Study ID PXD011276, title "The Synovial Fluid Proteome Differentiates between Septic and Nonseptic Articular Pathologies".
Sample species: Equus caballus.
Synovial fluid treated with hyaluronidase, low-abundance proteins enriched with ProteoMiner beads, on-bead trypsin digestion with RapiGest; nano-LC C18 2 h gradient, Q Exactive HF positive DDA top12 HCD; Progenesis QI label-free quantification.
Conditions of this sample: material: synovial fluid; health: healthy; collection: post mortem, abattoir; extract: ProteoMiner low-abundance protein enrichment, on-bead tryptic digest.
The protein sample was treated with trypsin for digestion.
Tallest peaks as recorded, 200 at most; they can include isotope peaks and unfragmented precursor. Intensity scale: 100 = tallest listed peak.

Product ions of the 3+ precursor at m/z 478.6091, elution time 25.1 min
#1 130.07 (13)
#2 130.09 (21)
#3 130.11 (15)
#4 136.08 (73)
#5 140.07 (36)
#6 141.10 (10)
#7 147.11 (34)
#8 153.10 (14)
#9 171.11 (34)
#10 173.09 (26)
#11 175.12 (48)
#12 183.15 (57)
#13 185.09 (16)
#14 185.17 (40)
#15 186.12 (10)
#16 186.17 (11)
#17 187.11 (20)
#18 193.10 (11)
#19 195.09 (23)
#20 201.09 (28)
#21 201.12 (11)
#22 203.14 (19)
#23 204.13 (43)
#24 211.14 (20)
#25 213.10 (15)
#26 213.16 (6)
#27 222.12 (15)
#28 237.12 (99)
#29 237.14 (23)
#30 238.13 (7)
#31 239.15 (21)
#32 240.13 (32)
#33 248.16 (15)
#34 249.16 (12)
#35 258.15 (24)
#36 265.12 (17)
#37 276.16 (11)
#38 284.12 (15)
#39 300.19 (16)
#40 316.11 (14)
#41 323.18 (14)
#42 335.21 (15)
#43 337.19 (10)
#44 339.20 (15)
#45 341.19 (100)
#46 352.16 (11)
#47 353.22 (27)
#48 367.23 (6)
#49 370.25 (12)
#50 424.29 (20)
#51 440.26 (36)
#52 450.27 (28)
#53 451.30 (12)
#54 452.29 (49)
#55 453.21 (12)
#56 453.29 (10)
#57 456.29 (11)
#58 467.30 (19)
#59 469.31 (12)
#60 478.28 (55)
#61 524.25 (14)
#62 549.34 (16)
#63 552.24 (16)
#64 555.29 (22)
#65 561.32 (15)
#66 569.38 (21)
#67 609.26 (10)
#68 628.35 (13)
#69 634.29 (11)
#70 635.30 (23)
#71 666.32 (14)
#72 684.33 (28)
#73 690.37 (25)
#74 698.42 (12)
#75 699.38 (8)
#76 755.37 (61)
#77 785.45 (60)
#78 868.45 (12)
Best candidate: QKLVPLAEDVHGK
Est. probability: 99%
Modified residues: none; Formula: C64H108N18O19; Explained intensity: 35%; Species: Equus caballus; Measured neutral mass: 1432.805 Da; Stretches of unproven order: Q1-L3
Labelled peaks: y1-NH3+ (130.09), y1+ (147.11), y2-H2O+ (186.12), y2-NH3+ (187.11), y2+ (204.13), b2-H2O+ (239.15), b2-NH3+ (240.13), internal AED (316.11), y3-H2O+ (323.18), y3+ (341.19), internal DVH (352.16), b3-NH3+ (353.22), b7-NH3++ (367.23), b3+ (370.25), y4+ (440.26), b4-H2O+ (451.30), b4-NH3+ (452.29), b4-NH3+ isotope (453.29), b4+ (469.31), b5-NH3+ (549.34), y5+ (555.29), y6-H2O+ (666.32), y6+ (684.33), y7+ (755.37), y8+ (868.45)